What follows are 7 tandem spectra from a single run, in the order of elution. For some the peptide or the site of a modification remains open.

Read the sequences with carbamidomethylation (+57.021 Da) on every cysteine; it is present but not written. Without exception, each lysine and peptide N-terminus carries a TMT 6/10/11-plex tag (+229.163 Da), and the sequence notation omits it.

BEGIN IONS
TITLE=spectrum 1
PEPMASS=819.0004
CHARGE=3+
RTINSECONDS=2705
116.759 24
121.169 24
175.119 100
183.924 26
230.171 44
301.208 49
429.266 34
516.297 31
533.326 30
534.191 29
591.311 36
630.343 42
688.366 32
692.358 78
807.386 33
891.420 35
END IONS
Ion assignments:
  175.119 y1
  692.358 y6
  301.208 b1
  230.171 cleaved tag
  630.343 b4
  591.311 y5
  429.266 b2
  807.386 y7
  516.297 b3
First choice: AQSNGS(+79.97)GN(+0.98)GSDSEM(+15.99)DTSSLER
How sure: weak
Other contenders: AQSNGS(+79.97)GNGSDSEM(+15.99)DTSSLER at M+1 (very weak); AQSNGSGNGSDS(+79.97)EM(+15.99)DTSSLER at M+1 (very weak); AQSNGSGNGS(+79.97)DSEM(+15.99)DTSSLER at M+1 (very weak)

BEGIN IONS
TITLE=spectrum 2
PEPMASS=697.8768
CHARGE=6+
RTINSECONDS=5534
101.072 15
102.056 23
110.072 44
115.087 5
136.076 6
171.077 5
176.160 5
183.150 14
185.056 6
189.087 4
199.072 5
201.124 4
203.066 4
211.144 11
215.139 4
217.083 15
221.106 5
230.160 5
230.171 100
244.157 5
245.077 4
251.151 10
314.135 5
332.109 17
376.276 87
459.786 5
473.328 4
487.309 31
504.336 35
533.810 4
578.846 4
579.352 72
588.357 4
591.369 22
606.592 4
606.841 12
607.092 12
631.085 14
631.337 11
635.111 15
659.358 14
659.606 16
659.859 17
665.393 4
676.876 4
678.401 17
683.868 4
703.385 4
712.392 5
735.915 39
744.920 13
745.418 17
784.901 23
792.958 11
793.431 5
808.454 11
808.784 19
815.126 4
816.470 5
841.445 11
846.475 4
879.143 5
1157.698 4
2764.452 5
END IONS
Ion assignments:
  230.171 cleaved tag
  376.276 y1
  579.352 b7-H3PO4(2+)
  110.072 imm(H)
  735.915 b10-H3PO4(2+)
  504.336 y2
  487.309 y2-NH3
  784.901 b10(2+)
  102.056 imm(E)
  591.369 y3
  678.401 y4
  217.083 TD internal
  101.072 imm(Q)
  183.150 LP-CO internal
  841.445 b11(2+)
  211.144 LP internal
  251.151 IH internal
  185.056 DS-H2O internal
  793.431 y5
  244.157 y2-NH3(2+)
  314.135 PTD internal
  199.072 TD-H2O internal
  459.786 b4(2+)
  203.066 DS internal
  1157.698 b7-H3PO4
  189.087 TD-CO internal
  676.876 b8(2+)
  703.385 SEKE internal
  215.139 IT internal
First choice: ETTKVGT(+79.97)PTDIHSEKELPITNDITDSSQK at M+1
How sure: moderate
Other contenders: ETTKVGT(+79.97)PTDIHSEKELPITN(+0.98)DITDSSQK (very weak); ETTKVGTPT(+79.97)DIHSEKELPITNDITDSSQK at M+1 (very weak)

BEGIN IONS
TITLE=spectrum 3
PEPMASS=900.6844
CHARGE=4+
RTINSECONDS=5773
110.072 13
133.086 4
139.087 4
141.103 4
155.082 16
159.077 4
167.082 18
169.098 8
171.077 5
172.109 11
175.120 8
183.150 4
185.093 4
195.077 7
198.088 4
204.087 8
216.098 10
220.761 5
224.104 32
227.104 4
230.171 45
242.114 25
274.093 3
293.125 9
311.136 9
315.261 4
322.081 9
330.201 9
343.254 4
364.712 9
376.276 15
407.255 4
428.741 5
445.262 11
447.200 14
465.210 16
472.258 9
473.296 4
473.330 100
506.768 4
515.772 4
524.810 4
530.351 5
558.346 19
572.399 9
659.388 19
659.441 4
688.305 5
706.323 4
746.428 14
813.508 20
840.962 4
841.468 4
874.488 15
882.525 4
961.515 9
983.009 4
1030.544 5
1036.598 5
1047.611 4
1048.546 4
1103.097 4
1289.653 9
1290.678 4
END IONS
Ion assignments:
  473.330 y2
  230.171 cleaved tag
  224.104 PGS-H2O internal
  242.114 PGS internal
  813.508 y6
  659.388 b4
  558.346 b3
  167.082 SP-H2O internal
  155.082 PG internal
  376.276 y1
  874.488 b6
  746.428 b5
  445.262 b2
  216.098 SQ internal
  572.399 y3
  322.081 PGS(+79.97) internal
  1289.653 b11-H2O
  961.515 b7
  530.351 a3
  1036.598 y9-H3PO4
  1030.544 b8-H2O
  882.525 y7-H3PO4
  198.088 SQ-H2O internal
  659.441 y4
  159.077 SA internal
  407.255 y6(2+)
  1048.546 b8
  185.093 SP internal
First choice: TNLTSQSSATSLPGS(+79.97)PGSPGSPGSPGS(+79.97)PGSVPK at M+1
How sure: very weak
Other contenders: TNLTSQSSATSLPGSPGSPGS(+79.97)PGSPGS(+79.97)PGSVPK at M+1 (very weak); TNLTSQSSATSLPGSPGS(+79.97)PGSPGSPGS(+79.97)PGSVPK at M+1 (very weak); TNLTSQSSATSLPGSPGSPGSPGS(+79.97)PGS(+79.97)PGSVPK at M+1 (very weak)

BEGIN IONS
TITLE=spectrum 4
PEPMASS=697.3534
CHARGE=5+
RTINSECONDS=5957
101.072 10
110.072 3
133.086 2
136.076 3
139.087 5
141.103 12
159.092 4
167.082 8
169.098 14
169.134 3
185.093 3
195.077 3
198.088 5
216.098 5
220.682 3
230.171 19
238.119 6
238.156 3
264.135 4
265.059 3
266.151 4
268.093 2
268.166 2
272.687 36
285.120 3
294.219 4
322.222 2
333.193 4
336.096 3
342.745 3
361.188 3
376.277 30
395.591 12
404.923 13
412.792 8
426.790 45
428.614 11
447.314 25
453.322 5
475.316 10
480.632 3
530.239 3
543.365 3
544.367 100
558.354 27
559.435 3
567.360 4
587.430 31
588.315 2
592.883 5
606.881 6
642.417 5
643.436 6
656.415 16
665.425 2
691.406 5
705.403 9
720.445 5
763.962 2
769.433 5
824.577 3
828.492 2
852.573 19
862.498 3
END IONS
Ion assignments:
  544.367 y3
  426.790 b4(2+)
  272.687 y3(2+)
  587.430 b1
  376.277 y1
  558.354 b7-H3PO4(2+)
  447.314 y2
  852.573 b4
  230.171 cleaved tag
  656.415 b9-H3PO4(2+)
  169.098 PA internal
  141.103 PA-CO internal
  475.316 b5(2+)
  101.072 imm(Q)
  705.403 b9(2+)
  167.082 PS-H2O internal
  606.881 b8-H3PO4(2+)
  643.436 y4
  216.098 QS internal
  720.445 b10-H3PO4(2+)
  769.433 b10(2+)
  198.088 QS-H2O internal
  159.092 imm(W)
  266.151 PPA internal
  294.219 b1(2+)
  559.435 a1
  824.577 a4
  336.096 S(+79.97)PA internal
  265.059 PS(+79.97) internal
  342.745 b2(2+)
  185.093 PS internal
  763.962 b11-H3PO4(2+)
  268.166 PAV internal
  322.222 y4(2+)
First choice: KPPAPPS(+79.97)PVQSQS(+79.97)PSTNWS(+79.97)PAVPAK
How sure: weak
Other contenders: KPPAPPS(+79.97)PVQSQSPS(+79.97)TNWS(+79.97)PAVPAK (very weak); KPPAPPS(+79.97)PVQSQSPST(+79.97)NWS(+79.97)PAVPAK (very weak); KPPAPPS(+79.97)PVQSQS(+79.97)PS(+79.97)TNWSPAVPAK (very weak)

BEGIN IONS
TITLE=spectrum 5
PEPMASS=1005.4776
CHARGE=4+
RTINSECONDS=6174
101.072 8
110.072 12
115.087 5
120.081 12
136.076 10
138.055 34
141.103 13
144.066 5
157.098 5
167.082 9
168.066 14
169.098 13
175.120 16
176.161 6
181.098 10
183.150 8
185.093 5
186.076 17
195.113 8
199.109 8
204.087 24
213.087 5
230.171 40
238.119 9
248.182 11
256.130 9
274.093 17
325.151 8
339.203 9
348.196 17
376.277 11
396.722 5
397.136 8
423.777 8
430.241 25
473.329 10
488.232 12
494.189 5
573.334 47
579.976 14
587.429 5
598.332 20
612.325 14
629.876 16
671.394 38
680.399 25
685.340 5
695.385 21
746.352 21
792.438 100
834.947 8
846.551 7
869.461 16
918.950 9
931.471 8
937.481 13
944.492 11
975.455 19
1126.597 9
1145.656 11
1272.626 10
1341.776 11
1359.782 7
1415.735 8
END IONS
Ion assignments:
  792.438 y8
  573.334 b7(2+)
  230.171 cleaved tag
  671.394 b9-H2O(2+)
  430.241 y4
  680.399 b9(2+)
  695.385 y7
  598.332 y6
  348.196 y7(2+)
  175.120 y1
  629.876 b8(2+)
  169.098 PA internal
  141.103 PA-CO internal
  120.081 imm(F)
  1145.656 b7
  1341.776 b9-H2O
  181.098 TP-H2O internal
  256.130 PAS internal
  167.082 PS-H2O internal
  238.119 PAS-H2O internal
  339.203 PLQ internal
  1415.735 y15-H3PO4
  199.109 TP internal
  195.113 PP internal
  423.777 b4(2+)
  834.947 b12-H2O(2+)
  101.072 imm(Q)
  1359.782 b9
  846.551 b4
  185.093 PS internal
  213.087 PD internal
  157.098 PS-CO internal
  396.722 y8(2+)
  587.429 b1
First choice: KGTTPSDLTPDDS(+79.97)PLQS(+79.97)FPAS(+79.97)PTSTPPPAPASR
How sure: very weak
Other contenders: KGTTPSDLTPDDS(+79.97)PLQS(+79.97)FPASPTST(+79.97)PPPAPASR (very weak); KGTTPSDLT(+79.97)PDDS(+79.97)PLQSFPASPT(+79.97)STPPPAPASR (very weak); KGTTPSDLTPDDS(+79.97)PLQS(+79.97)FPASPTS(+79.97)TPPPAPASR (very weak)

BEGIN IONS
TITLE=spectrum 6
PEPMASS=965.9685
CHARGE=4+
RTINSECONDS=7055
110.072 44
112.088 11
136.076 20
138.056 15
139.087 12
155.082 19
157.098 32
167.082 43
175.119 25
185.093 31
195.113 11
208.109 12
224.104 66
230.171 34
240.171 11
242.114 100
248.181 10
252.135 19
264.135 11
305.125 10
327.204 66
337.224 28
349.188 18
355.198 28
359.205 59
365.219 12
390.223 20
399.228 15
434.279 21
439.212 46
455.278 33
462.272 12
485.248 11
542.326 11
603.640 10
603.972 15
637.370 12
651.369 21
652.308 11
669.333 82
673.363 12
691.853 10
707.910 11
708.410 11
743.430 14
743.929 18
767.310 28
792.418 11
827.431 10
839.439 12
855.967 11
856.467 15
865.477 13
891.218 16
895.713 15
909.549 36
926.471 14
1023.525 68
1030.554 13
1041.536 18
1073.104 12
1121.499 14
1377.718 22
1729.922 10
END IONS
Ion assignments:
  242.114 PSG internal
  669.333 y7-H3PO4
  1023.525 y11-H3PO4
  224.104 PSG-H2O internal
  359.205 y3
  110.072 imm(H)
  909.549 b6-H3PO4
  230.171 cleaved tag
  455.278 b6-H3PO4(2+)
  355.198 GLPS internal
  767.310 y7
  175.119 y1
  1377.718 y15-H3PO4
  651.369 b10-H3PO4(2+)
  252.135 PPG internal
  743.929 b12-H3PO4(2+) iso1
  349.188 PPPG internal
  926.471 y10-H3PO4
  743.430 b12-H3PO4(2+)
  1121.499 y11
  462.272 PPPGL internal
  365.219 PPGL internal
  839.439 y9-H3PO4
  792.418 b12(2+)
  708.410 b11-H3PO4(2+) iso1
  485.248 y5-H3PO4
  112.088 imm(R-NH3)
  707.910 b11-H3PO4(2+)
First choice: RLNNLS(+79.97)PASHLASSS(+79.97)PPPGLPSGLPSGLPSGS(+79.97)PSR
How sure: weak
Other contenders: RLNNLS(+79.97)PASHLASS(+79.97)SPPPGLPSGLPSGLPSGS(+79.97)PSR (very weak); RLNNLS(+79.97)PASHLAS(+79.97)SSPPPGLPSGLPSGLPSGS(+79.97)PSR (very weak)

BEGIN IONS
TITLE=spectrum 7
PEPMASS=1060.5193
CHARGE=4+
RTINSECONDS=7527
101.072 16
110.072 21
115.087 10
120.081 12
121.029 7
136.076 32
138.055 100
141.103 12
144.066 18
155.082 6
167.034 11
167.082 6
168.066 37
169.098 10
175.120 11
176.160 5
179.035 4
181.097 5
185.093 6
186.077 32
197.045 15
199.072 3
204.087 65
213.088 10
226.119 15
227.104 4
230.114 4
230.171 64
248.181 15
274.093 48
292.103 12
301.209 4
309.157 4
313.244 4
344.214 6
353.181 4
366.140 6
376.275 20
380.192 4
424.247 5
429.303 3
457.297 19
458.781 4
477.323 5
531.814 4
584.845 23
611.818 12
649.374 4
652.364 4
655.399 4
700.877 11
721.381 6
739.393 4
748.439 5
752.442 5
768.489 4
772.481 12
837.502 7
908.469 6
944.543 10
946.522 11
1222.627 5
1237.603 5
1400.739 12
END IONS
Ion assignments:
  230.171 cleaved tag
  376.275 y1
  457.297 b2
  101.072 imm(Q)
  1400.739 y11
  700.877 y11(2+)
  837.502 b6-H3PO4
  908.469 y6
  344.214 b1
  748.439 y5
  1237.603 y22(2+)
  477.323 y2
  655.399 b4
  649.374 y4
  768.489 b5
  429.303 a2
First choice: NIPTLS(+79.97)PQTCLETQEQGSESSAGIPGPQLCVGDTK at M+1
How sure: moderate

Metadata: Source organism: Mus musculus. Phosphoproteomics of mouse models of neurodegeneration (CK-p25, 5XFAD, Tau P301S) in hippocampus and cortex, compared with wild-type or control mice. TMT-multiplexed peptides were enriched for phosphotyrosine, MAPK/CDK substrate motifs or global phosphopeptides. Sample conditions: method: TMT labelled, phosphopeptide enrichment, LC-MS/MS. Digestion of the proteins employed trypsin. For these spectra the fragmentation method was HCD.